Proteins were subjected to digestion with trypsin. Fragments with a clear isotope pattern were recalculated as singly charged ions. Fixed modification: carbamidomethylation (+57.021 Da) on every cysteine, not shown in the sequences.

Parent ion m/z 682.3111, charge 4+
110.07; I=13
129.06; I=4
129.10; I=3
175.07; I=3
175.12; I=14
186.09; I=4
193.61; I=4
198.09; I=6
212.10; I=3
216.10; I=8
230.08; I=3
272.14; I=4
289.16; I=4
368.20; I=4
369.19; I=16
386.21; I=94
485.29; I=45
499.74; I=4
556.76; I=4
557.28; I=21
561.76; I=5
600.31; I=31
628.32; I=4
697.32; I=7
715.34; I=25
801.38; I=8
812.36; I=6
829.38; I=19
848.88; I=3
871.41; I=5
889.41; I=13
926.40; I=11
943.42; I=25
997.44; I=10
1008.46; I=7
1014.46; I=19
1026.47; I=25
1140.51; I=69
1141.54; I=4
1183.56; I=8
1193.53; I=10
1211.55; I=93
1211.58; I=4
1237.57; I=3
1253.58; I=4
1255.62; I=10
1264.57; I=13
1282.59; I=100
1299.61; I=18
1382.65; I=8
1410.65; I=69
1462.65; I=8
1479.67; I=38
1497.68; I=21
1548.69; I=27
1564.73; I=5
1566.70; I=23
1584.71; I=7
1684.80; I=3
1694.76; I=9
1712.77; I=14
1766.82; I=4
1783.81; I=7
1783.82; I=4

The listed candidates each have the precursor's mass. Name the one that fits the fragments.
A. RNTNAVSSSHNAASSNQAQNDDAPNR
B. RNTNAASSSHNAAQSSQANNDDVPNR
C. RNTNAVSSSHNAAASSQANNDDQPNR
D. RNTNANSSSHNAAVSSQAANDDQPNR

(B)
For the b and y ions, the match counts are 5 for A, 21 for B, 5 for C and 6 for D.

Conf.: 0.99
Peak labels: immonium H (110.07), int(SS) (175.07), y1 (175.12), int(NA) (186.09), y3++ (193.61), int(NT-H2O) (198.09), int(PN) (212.10), int(NT) (216.10), int(ND) (230.08), y2-NH3 (272.14), y2 (289.16), y3-H2O (368.20), y3-NH3 (369.19), y3 (386.21), y4 (485.29), b5 (557.28), b11-H2O++ (561.76), y5 (600.31), b6 (628.32), y7-NH3 (812.36), y7 (829.38), b9-H2O (871.41), b9 (889.41), y8-NH3 (926.40), y8 (943.42), y9-NH3 (997.44), b10-H2O (1008.46), y9 (1014.46), b10 (1026.47), b11 (1140.51), a12 (1183.56), b12-H2O (1193.53), b12 (1211.55), b13-H2O (1264.57), b13 (1282.59), a14 (1382.65), b14 (1410.65), b15-H2O (1479.67), b15 (1497.68), b16-H2O (1566.70), b16 (1584.71), b17-H2O (1694.76), b17 (1712.77), b18 (1783.81)